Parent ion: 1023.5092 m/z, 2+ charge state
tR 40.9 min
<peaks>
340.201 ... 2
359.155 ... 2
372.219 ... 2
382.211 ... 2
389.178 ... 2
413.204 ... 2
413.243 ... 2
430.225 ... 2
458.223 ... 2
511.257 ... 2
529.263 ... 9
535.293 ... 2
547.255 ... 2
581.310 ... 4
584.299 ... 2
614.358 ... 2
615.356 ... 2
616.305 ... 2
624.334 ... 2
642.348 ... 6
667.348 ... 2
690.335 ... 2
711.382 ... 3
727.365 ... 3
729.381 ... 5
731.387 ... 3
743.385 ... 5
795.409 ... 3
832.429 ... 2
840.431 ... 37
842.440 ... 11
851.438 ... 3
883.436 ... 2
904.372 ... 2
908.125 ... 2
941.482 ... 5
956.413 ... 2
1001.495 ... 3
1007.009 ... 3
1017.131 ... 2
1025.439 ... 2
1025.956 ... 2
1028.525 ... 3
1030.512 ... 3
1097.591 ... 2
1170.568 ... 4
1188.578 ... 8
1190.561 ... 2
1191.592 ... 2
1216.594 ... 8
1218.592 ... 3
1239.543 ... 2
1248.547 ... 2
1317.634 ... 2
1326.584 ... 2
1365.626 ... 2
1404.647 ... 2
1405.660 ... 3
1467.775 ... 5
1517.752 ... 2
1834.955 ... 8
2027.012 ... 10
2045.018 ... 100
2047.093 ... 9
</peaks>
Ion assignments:
  840.431 y7
  842.440 y16-H2O^2
  529.263 b6
  1188.578 b13-H2O
  1216.594 y11
  642.348 b7
  941.482 y8
  729.381 b8
  743.385 y6
  1028.525 y9
  851.438 y16^2
  1405.660 y13 M+1
  1317.634 y12
  1517.752 y14
  1404.647 y13
  624.334 b7-H2O
  413.243 internal-DALL
  511.257 b6-H2O
Proposed peptide: AGTDALLSTSTSTPPQQNTR [0.90]
Mods: none
Chemical formula: C83H140N26O34
Precursor mass error: +0.6 ppm
Intensity explained: 34%
Backbone bonds with an ion: 9 of 19
Protein match: Tau-tubulin kinase 1 (TTBK1, Q5TCY1)
Species: Homo sapiens
Neutral mass: 2045.004 Da
Residues whose order the peaks leave open: A1-D4, A5-L6, S10-T11, P15-R20

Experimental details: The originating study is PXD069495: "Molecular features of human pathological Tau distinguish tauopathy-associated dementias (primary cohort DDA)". Biological source: Homo sapiens. The sample: material: cerebral cortex; clinical group: chronic traumatic encephalopathy; extract: sarkosyl-insoluble fraction. Digested with trypsin. These spectra were measured on timsTOF Pro.